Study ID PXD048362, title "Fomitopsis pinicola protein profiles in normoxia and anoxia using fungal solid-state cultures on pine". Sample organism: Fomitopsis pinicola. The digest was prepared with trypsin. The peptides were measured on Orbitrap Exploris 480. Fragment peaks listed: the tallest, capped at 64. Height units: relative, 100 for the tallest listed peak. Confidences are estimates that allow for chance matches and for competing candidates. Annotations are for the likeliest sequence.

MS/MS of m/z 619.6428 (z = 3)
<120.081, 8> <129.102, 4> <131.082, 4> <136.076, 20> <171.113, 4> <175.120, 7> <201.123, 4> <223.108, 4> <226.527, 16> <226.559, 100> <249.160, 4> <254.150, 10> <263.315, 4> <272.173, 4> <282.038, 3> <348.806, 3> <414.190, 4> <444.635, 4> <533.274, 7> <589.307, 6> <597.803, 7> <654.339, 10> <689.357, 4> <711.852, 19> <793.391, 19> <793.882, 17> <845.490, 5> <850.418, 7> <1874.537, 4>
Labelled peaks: [(175.120, "y1"), (589.307, "y5"), (533.274, "y9 2+"), (597.803, "y10 2+"), (654.339, "y11 2+"), (711.852, "y12 2+"), (793.391, "y13 2+"), (254.150, "b3-H2O"), (131.082, "a2"), (120.081, "Imm-F"), (136.076, "Imm-Y")]
Peptide call: GTLYDLEFLTDNSGRR
Probability correct: 90%
Alternatives: none in contention
PTMs: none
Molecular formula: C80H125N23O28
Monoisotopic mass: 1855.9064 Da
Intensity explained: 37%
Bonds covered: 7 of 15
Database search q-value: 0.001
Source protein: Saccharopine dehydrogenase [NAD(+), L-lysine-forming] (FOMPIDRAFT_1021910, S8G1M1)
Observed mass: 1855.907 Da